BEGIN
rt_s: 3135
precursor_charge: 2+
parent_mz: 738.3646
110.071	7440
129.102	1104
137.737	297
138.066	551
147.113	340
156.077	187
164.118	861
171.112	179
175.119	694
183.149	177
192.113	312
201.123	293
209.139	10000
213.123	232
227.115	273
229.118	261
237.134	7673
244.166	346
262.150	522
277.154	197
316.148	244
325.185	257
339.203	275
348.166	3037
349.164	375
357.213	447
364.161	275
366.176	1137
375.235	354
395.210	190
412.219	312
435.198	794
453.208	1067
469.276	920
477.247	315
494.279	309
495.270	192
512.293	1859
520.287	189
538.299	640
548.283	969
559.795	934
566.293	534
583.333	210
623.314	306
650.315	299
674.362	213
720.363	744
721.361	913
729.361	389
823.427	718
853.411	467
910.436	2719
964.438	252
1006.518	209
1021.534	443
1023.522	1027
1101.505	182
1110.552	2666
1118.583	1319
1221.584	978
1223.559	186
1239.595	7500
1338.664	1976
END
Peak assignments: 110.07 = immonium H, 171.11 = int IG, 175.12 = y1, 201.12 = int SI, 209.14 = a2, 229.12 = int VE, 237.13 = b2, 262.15 = y2, 316.15 = int VES, 348.17 = b3-18, 364.16 = int PEH, 366.18 = b3, 375.24 = y3, 435.20 = b4-18, 453.21 = b4, 477.25 = int PEHI, 494.28 = y4-18, 495.27 = y4-17, 512.29 = y4, 538.30 = a5, 548.28 = b5-18, 566.29 = b5, 623.31 = b6, 721.36 = y6-17, 729.36 = precursor-18(2+), 853.41 = y7, 910.44 = y8, 964.44 = b9, 1023.52 = y9, 1110.55 = y10, 1221.58 = y11-18, 1239.60 = y11, 1338.66 = y12
Possible sequences: {"HVESIGDPEHISR": "very strong"}
Mods: none | Theoretical neutral mass: 1474.7165 Da | Precursor error: -1.2 ppm | Bonds covered: 10 of 12 | From protein: Alpha-2-macroglobulin receptor-associated protein (Lrpap1, P55302) | Organism: Mus musculus

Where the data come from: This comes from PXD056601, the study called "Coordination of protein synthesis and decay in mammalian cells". The material is from Mus musculus. Proteolysis was carried out with trypsin. The mass spectrometer used was Orbitrap Exploris 480, with HCD as the fragmentation method.